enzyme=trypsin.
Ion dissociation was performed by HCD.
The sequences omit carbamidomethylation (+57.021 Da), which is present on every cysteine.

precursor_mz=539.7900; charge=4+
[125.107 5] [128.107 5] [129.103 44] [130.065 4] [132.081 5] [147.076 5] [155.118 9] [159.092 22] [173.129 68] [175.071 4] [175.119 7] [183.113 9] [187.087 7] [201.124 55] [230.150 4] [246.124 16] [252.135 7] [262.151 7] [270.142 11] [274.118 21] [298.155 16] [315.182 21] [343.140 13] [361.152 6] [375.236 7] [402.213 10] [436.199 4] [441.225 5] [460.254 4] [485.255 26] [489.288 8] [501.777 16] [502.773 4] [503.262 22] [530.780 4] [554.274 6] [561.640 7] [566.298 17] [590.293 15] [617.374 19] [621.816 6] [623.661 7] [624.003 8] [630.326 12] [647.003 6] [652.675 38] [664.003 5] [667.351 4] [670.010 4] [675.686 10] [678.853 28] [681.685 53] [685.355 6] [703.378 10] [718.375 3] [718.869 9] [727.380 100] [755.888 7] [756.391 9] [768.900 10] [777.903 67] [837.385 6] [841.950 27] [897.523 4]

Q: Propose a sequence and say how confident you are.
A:
1) ISSWKTPPQENRDKNLSR [highly likely]

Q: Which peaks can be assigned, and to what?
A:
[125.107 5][unknown] [128.107 5][unknown] [129.103 44][unknown] [130.065 4][unknown] [132.081 5][unknown] [147.076 5][internal SS-CO] [155.118 9][unknown] [159.092 22][imm. W] [173.129 68][a2] [175.071 4][internal SS] [175.119 7][y1] [183.113 9][b2-H2O] [187.087 7][unknown] [201.124 55][b2] [230.150 4][internal KT] [246.124 16][internal SW-CO] [252.135 7][unknown] [262.151 7][y2] [270.142 11][b3-H2O] [274.118 21][internal SW] [298.155 16][unknown] [315.182 21][internal WK] [343.140 13][internal SSW-H2O] [361.152 6][internal SSW] [375.236 7][y3] [402.213 10][internal SWK] [436.199 4][unknown] [441.225 5][unknown] [460.254 4][unknown] [485.255 26][y12 3+] [489.288 8][unknown] [501.777 16][y8 2+] [502.773 4][unknown] [503.262 22][internal SWKT] [530.780 4][unknown] [554.274 6][unknown] [561.640 7][y14 3+] [566.298 17][y9 2+] [590.293 15][unknown] [617.374 19][y5] [621.816 6][y10-NH3 2+] [623.661 7][y15 3+] [624.003 8][unknown] [630.326 12][y10 2+] [647.003 6][unknown] [652.675 38][y16 3+] [664.003 5][unknown] [667.351 4][unknown] [670.010 4][unknown] [675.686 10][unknown] [678.853 28][y11 2+] [681.685 53][y17 3+] [685.355 6][unknown] [703.378 10][b6] [718.375 3][y12-H2O 2+] [718.869 9][y12-NH3 2+] [727.380 100][y12 2+] [755.888 7][unknown] [756.391 9][unknown] [768.900 10][y13-H2O 2+] [777.903 67][y13 2+] [837.385 6][unknown] [841.950 27][y14 2+] [897.523 4][unknown]

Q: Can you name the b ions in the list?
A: b2 and b6.

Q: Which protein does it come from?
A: T-complex protein 10A homolog 1 (TCP10L, Q8TDR4), residues 175 to 192.

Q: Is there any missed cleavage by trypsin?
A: Yes, 3; the enzyme did not cut after K5, R12 and K14.

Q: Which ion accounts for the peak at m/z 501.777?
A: mz=501.777; ion=y8 2+; description=the last 8 residues (NRDKNLSR), charge 2+